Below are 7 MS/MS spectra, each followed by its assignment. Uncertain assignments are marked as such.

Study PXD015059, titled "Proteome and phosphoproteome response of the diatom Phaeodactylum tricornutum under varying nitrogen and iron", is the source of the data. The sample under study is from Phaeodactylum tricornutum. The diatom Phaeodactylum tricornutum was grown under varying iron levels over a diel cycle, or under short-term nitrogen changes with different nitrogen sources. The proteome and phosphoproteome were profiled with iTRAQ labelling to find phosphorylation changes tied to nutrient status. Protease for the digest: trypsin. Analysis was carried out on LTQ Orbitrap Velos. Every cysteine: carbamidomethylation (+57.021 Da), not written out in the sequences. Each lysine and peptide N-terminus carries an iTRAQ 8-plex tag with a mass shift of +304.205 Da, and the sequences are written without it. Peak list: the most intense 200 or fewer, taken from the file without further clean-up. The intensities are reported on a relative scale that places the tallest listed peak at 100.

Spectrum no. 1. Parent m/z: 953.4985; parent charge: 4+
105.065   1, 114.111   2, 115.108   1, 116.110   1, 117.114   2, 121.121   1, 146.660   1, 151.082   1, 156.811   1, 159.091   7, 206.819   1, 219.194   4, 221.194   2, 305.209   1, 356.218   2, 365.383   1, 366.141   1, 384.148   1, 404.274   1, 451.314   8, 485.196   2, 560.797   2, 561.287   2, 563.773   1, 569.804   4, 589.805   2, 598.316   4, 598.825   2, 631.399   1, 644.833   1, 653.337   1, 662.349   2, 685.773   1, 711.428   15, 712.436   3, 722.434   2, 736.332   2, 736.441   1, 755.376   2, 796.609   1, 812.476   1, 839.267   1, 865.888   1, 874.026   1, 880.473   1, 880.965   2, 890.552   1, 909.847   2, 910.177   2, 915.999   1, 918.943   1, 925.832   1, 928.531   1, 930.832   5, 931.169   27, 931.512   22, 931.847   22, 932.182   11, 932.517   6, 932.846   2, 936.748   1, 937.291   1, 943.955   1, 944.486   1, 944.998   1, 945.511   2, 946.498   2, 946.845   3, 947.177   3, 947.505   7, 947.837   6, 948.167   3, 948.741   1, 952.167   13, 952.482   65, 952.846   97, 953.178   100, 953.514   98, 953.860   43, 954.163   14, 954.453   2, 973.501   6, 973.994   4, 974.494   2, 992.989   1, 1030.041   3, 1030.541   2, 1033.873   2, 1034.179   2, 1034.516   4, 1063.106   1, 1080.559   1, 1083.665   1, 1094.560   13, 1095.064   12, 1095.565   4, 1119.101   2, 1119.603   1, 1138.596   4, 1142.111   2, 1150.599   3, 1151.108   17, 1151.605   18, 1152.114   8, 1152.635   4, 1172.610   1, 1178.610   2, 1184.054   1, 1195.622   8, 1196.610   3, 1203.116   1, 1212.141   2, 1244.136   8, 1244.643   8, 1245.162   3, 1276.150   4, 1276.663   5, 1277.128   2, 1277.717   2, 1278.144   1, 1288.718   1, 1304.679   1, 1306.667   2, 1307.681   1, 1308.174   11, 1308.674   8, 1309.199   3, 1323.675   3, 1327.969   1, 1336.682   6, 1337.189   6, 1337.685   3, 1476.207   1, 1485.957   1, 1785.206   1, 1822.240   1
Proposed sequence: VQVVM(+15.99)NTEGRPLDADIELWQGPDNTPYK via the M+1 peak
Estimated confidence: 95%
Next best: none
Marked peaks:
114.111  reporter
115.108  reporter
116.110  reporter
117.114  reporter
121.121  reporter
159.091  immonium W
305.209  tag ion
356.218  y3++
384.148  internal GPDN
404.274  b1
451.314  y1
560.797  y7-H2O++
561.287  y7-NH3++
569.804  y7++
589.805  y8-NH3++
598.316  y8++
631.399  b3
653.337  y9-H2O++
662.349  y9++
711.428  y3
712.436  y3 M+1
755.376  y10++
812.476  y4
880.473  b13++
915.999  b14++
948.741  prec-H2O++++
973.501  b15++
973.994  b15++ M+1
974.494  b15++ M+2
1030.041  b16++
1030.541  b16++ M+1
1094.560  b17++
1095.064  b17++ M+1
1095.565  b17++ M+2
1138.596  y7
1142.111  b18-H2O++
1151.108  b18++
1151.605  b18++ M+1
1152.114  b18++ M+2
1178.610  y8-NH3
1195.622  y8
1244.136  b19++
1244.643  b19++ M+1
1306.667  y9-NH3
1307.681  y9-NH3 M+1
1308.174  b20++
1308.674  b20++ M+1
1323.675  y9
1336.682  b21++
1337.189  b21++ M+1
1337.685  b21++ M+2

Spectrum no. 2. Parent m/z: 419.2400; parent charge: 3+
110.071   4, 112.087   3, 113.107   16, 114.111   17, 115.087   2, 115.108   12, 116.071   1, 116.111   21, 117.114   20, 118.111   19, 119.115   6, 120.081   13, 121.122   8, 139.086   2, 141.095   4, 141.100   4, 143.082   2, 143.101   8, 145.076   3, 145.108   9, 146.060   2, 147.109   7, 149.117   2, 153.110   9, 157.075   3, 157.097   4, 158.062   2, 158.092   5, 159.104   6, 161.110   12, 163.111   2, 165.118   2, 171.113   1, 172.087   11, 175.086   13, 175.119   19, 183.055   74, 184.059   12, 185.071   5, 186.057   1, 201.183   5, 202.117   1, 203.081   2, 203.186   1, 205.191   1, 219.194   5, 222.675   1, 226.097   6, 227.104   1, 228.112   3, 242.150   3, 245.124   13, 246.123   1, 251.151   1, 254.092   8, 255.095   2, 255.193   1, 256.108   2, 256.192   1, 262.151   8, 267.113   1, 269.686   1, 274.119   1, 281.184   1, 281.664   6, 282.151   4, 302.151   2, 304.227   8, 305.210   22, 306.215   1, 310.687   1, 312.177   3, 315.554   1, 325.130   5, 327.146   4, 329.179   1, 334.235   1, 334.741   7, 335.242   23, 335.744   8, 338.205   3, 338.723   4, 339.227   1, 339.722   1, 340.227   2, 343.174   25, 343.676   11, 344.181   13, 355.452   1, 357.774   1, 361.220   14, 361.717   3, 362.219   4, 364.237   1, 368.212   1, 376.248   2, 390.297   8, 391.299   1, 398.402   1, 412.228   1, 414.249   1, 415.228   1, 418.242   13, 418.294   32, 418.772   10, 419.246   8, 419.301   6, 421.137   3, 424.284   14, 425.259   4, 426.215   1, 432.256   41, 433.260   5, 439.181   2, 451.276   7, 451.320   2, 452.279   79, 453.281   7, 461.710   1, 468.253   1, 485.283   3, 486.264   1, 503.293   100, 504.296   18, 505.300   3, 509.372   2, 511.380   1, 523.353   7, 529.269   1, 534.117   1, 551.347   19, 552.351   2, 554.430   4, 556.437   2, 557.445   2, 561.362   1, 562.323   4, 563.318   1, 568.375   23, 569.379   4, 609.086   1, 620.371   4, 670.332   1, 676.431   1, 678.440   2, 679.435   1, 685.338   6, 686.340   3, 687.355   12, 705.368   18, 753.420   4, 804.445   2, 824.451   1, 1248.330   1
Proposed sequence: FVW(+15.99)AAVSR
Estimated confidence: 90%
Next best: none
Marked peaks:
112.087  immonium R-NH3
113.107  reporter
114.111  reporter
115.087  internal AA-CO
115.108  reporter
116.111  reporter
117.114  reporter
118.111  reporter
119.115  reporter
121.122  reporter
143.082  internal AA
158.092  y1-NH3
171.113  internal AV
175.119  y1
242.150  internal AAV
245.124  y2-NH3
246.123  internal W(+15.99)A-CO
262.151  y2
274.119  internal W(+15.99)A
302.151  internal VW(+15.99)
305.210  tag ion
306.215  tag ion M+1
329.179  internal AAVS
361.220  y3
414.249  y4-H2O
415.228  y4-NH3
424.284  a1
432.256  y4
433.260  y4 M+1
452.279  b1
453.281  b1 M+1
485.283  y5-H2O
486.264  y5-NH3
503.293  y5
504.296  y5 M+1
505.300  y5 M+2
523.353  a2
551.347  b2
552.351  b2 M+1
687.355  y6-H2O
705.368  y6
753.420  b3
804.445  y7
824.451  b4

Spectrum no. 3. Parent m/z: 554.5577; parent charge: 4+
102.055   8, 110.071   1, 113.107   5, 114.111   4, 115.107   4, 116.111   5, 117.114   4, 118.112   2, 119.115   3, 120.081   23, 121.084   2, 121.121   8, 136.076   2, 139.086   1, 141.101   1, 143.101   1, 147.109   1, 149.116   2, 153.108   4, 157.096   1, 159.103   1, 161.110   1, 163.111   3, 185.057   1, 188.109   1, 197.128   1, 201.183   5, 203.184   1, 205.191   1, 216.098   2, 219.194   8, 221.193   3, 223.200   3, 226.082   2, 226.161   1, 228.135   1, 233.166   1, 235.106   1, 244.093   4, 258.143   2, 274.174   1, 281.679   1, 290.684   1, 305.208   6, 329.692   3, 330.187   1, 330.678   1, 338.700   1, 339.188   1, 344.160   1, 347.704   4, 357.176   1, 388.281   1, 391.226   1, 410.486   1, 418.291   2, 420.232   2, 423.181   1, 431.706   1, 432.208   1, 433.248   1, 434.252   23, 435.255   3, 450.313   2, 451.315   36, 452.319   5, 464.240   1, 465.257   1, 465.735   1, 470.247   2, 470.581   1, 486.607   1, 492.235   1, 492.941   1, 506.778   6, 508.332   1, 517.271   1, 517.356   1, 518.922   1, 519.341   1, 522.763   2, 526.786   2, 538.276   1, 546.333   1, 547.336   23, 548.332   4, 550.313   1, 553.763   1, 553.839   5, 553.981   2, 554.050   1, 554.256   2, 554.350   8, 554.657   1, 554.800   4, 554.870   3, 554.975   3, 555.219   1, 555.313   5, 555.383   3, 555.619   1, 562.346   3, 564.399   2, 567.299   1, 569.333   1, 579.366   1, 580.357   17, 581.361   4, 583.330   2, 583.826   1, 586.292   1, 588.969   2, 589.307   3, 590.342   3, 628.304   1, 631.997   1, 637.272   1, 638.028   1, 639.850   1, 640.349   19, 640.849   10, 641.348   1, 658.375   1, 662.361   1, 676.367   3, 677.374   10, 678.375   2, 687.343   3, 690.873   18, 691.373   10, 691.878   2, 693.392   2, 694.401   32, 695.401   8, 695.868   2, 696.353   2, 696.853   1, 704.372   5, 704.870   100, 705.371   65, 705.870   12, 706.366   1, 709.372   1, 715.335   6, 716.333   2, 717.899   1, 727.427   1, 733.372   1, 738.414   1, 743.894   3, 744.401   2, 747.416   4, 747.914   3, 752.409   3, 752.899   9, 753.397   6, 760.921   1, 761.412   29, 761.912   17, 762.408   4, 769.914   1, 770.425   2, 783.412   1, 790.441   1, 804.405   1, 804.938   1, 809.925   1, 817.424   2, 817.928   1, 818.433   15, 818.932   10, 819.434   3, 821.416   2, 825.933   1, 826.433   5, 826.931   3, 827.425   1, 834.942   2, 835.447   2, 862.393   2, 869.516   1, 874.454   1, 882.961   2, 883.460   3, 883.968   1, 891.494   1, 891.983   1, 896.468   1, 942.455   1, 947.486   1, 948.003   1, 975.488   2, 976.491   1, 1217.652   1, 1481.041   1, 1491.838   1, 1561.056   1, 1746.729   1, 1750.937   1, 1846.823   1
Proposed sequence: Q(+0.98)LFSDRLNEINEK
Estimated confidence: 99%
Next best: none
Marked peaks:
102.055  immonium E
113.107  reporter
114.111  reporter
115.107  reporter
116.111  reporter
117.114  reporter
118.112  reporter
119.115  reporter
121.121  reporter
216.098  internal NE-CO
226.082  internal NE-H2O
226.161  y1++
228.135  internal LN
235.106  internal FS
244.093  internal NE
281.679  y2-H2O++
290.684  y2++
338.700  y3-H2O++
339.188  y3-NH3++
347.704  y3++
357.176  internal LNE
434.252  b1
435.255  b1 M+1
451.315  y1
452.319  y1 M+1
517.271  y6-NH3++
519.341  a2
526.786  b6++
547.336  b2
550.313  prec-NH3++++
562.346  y2-H2O
580.357  y2
581.361  y2 M+1
583.330  b7++
640.349  b8++
640.849  b8++ M+1
641.348  b8++ M+2
677.374  b3-NH3
678.375  b3-NH3 M+1
694.401  b3
695.401  b3 M+1
695.868  b9-H2O++
696.353  b9-NH3++
696.853  b9-NH3++ M+1
704.870  b9++
705.371  b9++ M+1
705.870  b9++ M+2
706.366  b9++ M+3
709.372  y9-NH3++
717.899  y9++
752.409  b10-H2O++
752.899  b10-NH3++
753.397  b10-NH3++ M+1
761.412  b10++
761.912  b10++ M+1
762.408  b10++ M+2
809.925  b11-NH3++
818.433  b11++
818.932  b11++ M+1
819.434  b11++ M+2
825.933  y11-H2O++
826.433  y11-NH3++
826.931  y11-NH3++ M+1
834.942  y11++
835.447  y11++ M+1
874.454  b12-NH3++
882.961  b12++
883.460  b12++ M+1
883.968  b12++ M+2
891.494  y12++
896.468  b5

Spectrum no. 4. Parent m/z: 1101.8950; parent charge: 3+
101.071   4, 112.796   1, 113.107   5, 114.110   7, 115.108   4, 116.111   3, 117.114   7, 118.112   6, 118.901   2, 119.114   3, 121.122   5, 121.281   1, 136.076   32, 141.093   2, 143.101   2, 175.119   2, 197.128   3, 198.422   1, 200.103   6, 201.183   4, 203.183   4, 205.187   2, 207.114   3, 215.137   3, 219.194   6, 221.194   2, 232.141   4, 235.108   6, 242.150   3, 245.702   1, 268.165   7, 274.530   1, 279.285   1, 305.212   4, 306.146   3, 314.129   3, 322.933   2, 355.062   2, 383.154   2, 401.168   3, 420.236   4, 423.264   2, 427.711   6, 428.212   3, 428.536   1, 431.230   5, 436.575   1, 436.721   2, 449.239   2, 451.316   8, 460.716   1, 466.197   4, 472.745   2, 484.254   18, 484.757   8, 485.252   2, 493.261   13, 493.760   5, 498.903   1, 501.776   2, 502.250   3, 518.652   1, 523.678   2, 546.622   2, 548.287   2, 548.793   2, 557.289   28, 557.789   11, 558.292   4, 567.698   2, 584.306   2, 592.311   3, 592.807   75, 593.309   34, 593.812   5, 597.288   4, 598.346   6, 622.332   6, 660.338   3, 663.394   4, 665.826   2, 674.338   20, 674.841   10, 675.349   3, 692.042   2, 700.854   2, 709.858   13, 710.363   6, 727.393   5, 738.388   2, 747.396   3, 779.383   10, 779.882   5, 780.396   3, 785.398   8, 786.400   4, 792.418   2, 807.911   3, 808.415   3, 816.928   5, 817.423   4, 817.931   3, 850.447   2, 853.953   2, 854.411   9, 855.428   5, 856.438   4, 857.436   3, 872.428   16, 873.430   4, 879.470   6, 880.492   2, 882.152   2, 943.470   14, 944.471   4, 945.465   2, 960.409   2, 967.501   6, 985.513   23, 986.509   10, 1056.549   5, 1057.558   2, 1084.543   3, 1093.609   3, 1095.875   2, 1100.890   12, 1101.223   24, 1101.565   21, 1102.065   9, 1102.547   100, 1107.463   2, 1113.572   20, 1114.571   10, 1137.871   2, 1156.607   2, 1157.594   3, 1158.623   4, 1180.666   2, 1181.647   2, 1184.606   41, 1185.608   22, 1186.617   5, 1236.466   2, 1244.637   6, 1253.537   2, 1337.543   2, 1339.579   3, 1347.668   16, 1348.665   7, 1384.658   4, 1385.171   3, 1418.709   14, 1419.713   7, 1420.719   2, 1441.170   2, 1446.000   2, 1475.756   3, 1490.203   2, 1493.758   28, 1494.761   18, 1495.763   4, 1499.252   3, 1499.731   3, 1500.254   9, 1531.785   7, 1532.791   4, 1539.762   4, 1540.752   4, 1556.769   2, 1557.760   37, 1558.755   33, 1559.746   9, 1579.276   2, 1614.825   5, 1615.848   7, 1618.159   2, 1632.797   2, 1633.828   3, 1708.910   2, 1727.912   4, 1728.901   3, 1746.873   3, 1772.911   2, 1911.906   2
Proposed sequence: TTDYSIQAYALTLPSESTLSEEM(+15.99)K via the M+1 peak
Estimated confidence: 99%
Next best: none
Marked peaks:
101.071  immonium Q
113.107  reporter
114.110  reporter
115.108  reporter
116.111  reporter
117.114  reporter
118.112  reporter
119.114  reporter
121.122  reporter
136.076  immonium Y
197.128  internal LT-H2O
200.103  internal QA
207.114  internal AY-CO
215.137  internal LT
235.108  internal AY
242.150  internal IQ
305.212  tag ion
306.146  internal AYA
401.168  internal PSES
449.239  internal YALT
451.316  y1
598.346  y2
622.332  b3
663.394  y3-CH4SO
727.393  y3
779.383  y11++
779.882  y11++ M+1
785.398  b4
786.400  b4 M+1
854.411  b5-H2O
872.428  b5
873.430  b5 M+1
879.470  y5-CH4SO
943.470  y5
944.471  y5 M+1
967.501  b6-H2O
985.513  b6
986.509  b6 M+1
1056.549  y6
1057.558  y6 M+1
1095.875  prec-NH3+++
1101.565  prec+++
1113.572  b7
1114.571  b7 M+1
1156.607  a8
1157.594  y7
1184.606  b8
1185.608  b8 M+1
1186.617  b8 M+2
1244.637  y8
1347.668  b9
1348.665  b9 M+1
1418.709  b10
1419.713  b10 M+1
1420.719  b10 M+2
1493.758  y11-CH4SO
1494.761  y11-CH4SO M+1
1495.763  y11-CH4SO M+2
1531.785  b11
1532.791  b11 M+1
1539.762  y11-H2O
1557.760  y11
1558.755  y11 M+1
1559.746  y11 M+2
1614.825  b12-H2O
1727.912  b13-H2O
1728.901  b13-H2O M+1

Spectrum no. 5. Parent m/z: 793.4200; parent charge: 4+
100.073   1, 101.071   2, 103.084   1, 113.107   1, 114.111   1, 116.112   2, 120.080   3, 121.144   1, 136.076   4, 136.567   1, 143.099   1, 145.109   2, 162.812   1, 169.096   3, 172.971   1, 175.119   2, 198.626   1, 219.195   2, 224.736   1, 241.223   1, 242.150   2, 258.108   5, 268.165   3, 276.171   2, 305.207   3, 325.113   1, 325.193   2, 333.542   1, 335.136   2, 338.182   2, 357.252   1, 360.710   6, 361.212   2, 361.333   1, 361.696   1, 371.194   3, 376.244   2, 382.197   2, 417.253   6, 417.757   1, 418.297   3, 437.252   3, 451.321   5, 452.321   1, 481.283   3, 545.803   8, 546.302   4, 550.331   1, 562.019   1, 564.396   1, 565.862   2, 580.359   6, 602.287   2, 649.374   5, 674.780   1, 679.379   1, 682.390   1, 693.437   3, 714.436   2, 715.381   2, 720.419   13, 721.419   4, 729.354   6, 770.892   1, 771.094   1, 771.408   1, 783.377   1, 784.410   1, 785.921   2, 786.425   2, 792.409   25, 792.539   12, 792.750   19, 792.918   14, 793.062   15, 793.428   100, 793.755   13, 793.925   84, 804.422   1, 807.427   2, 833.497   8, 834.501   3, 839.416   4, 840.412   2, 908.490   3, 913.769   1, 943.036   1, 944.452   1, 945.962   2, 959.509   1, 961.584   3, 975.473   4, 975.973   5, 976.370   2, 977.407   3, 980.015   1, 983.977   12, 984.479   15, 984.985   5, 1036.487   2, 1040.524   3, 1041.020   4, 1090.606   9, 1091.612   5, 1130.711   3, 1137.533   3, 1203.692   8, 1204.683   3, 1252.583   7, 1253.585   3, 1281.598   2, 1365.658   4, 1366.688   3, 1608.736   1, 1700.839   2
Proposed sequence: ATTAALQEIPAVNGYIDNDTQEIVYR via the M+1 peak
Estimated confidence: 95%
Next best: none
Marked peaks:
101.071  immonium Q
113.107  reporter
114.111  reporter
116.112  reporter
136.076  immonium Y
175.119  y1
268.165  internal PAV
335.136  internal NGY
338.182  y2
371.194  internal LQE
376.244  b1
437.252  y3
550.331  y4
649.374  b4
679.379  y5
720.419  b5
721.419  b5 M+1
807.427  y6
833.497  b6
834.501  b6 M+1
908.490  y7
975.473  y17-NH3++
975.973  y17-NH3++ M+1
983.977  y17++
984.479  y17++ M+1
984.985  y17++ M+2
1040.524  y18++
1041.020  y18++ M+1
1090.606  b8
1091.612  b8 M+1
1137.533  y9
1203.692  b9
1252.583  y10
1253.585  y10 M+1
1365.658  y11

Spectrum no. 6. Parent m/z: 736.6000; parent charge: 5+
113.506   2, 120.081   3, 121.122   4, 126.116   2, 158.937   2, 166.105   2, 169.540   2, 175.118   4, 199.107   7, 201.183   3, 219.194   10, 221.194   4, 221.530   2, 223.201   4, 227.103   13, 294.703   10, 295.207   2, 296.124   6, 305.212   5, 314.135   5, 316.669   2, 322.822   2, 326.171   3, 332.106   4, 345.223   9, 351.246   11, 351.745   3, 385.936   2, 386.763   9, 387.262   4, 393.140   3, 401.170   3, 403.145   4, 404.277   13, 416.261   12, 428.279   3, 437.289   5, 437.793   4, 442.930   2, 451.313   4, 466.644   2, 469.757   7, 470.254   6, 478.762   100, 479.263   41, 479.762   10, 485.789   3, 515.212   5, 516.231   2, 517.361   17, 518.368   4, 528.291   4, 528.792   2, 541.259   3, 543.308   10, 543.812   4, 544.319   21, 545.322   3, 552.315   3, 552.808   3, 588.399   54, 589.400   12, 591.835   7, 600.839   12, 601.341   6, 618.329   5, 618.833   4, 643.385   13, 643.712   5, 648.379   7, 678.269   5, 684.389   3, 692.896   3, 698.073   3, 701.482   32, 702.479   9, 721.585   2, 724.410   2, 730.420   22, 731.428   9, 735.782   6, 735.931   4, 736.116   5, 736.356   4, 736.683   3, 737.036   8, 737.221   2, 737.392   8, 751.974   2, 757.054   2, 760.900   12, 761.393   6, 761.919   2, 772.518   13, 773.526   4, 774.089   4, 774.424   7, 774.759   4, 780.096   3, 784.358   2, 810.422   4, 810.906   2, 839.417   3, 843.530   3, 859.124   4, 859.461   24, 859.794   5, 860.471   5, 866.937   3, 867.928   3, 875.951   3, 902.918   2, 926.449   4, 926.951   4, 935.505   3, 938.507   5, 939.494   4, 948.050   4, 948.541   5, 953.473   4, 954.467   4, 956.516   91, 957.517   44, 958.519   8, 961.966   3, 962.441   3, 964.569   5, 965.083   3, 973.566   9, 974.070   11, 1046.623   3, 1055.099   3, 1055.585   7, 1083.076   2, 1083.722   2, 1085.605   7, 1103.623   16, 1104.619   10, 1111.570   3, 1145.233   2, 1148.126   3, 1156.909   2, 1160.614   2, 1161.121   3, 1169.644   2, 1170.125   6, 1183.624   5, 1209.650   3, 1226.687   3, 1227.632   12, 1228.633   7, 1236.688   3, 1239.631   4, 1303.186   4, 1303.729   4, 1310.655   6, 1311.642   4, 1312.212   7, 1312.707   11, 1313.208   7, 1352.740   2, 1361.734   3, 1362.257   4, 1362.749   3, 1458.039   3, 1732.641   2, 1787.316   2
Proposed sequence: VLAIATDDPLAEKYNDIGDVPESVQAGIR via the M+1 peak
Estimated confidence: 85%
Next best: VLAIATDDPLAEKYN(+0.98)DIGDVPESVQAGIR 15%
A deamidated peptide is hard to tell from a heavier isotope of the unmodified one.
Marked peaks for the first candidate:
121.122  reporter
175.118  y1
199.107  internal PE-CO
227.103  internal PE
296.124  internal PES-H2O
305.212  tag ion
314.135  internal PES
326.171  internal DPL
332.106  internal TDD
345.223  y3
393.140  internal YND
403.145  internal ATDD
404.277  b1
416.261  y4
469.757  y9-H2O++
470.254  y9-H2O++ M+1
478.762  y9++
479.263  y9++ M+1
479.762  y9++ M+2
517.361  b2
518.368  b2 M+1
528.291  y10++
528.792  y10++ M+1
541.259  internal PESVQ
544.319  y5
545.322  y5 M+1
588.399  b3
589.400  b3 M+1
643.385  y6
701.482  b4
702.479  b4 M+1
730.420  y7
731.428  y7 M+1
772.518  b5
773.526  b5 M+1
859.124  y21+++
859.461  y8
860.471  y8 M+1
866.937  y16++
938.507  y9-H2O
939.494  y9-NH3
956.516  y9
957.517  y9 M+1
958.519  y9 M+2
964.569  b13-H2O++
973.566  b13++
974.070  b13++ M+1
1055.099  b14++
1055.585  y10
1083.076  y17++
1085.605  b8-H2O
1103.623  b8
1104.619  b8 M+1
1160.614  b16-H2O++
1161.121  b16-H2O++ M+1
1169.644  b16++
1227.632  y12
1228.633  y12 M+1
1303.186  b19-H2O++
1312.212  b19++
1312.707  b19++ M+1
1313.208  b19++ M+2
1352.740  b20-H2O++
1361.734  b20++

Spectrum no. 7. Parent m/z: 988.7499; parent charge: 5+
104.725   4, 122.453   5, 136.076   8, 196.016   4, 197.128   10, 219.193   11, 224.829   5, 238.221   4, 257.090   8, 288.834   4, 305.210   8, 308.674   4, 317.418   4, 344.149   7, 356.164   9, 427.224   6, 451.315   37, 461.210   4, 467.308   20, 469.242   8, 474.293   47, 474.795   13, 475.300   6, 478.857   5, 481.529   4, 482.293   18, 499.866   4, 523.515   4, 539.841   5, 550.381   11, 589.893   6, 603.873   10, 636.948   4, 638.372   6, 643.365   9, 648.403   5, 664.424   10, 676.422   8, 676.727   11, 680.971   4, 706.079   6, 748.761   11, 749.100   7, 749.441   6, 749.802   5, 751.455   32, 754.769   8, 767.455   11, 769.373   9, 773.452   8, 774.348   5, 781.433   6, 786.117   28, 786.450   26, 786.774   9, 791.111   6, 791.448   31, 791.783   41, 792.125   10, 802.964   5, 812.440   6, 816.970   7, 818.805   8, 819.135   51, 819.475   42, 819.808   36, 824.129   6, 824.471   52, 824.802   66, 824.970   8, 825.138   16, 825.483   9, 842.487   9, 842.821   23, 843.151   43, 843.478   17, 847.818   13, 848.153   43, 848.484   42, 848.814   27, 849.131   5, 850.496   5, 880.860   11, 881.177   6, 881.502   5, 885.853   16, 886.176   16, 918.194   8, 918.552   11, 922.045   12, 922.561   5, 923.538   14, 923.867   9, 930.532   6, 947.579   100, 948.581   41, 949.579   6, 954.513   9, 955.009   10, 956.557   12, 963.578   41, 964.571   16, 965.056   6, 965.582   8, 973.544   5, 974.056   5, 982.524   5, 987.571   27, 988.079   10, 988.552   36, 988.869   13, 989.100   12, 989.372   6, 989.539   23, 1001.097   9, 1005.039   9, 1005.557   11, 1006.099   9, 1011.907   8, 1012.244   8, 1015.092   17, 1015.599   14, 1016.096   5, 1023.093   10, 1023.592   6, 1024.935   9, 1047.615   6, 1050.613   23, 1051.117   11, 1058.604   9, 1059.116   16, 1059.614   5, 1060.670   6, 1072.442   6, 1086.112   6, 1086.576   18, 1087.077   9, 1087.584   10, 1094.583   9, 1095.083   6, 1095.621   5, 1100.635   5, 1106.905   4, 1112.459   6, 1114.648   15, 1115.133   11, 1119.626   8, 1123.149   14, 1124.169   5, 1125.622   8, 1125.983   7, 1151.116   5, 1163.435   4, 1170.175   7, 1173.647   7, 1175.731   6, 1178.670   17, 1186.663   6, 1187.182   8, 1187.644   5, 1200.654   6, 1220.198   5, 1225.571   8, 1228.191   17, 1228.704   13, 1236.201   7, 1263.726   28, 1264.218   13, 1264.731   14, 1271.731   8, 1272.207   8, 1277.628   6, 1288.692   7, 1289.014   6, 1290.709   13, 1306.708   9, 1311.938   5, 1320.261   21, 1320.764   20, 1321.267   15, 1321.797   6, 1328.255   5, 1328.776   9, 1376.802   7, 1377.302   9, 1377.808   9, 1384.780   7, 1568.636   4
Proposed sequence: no reliable match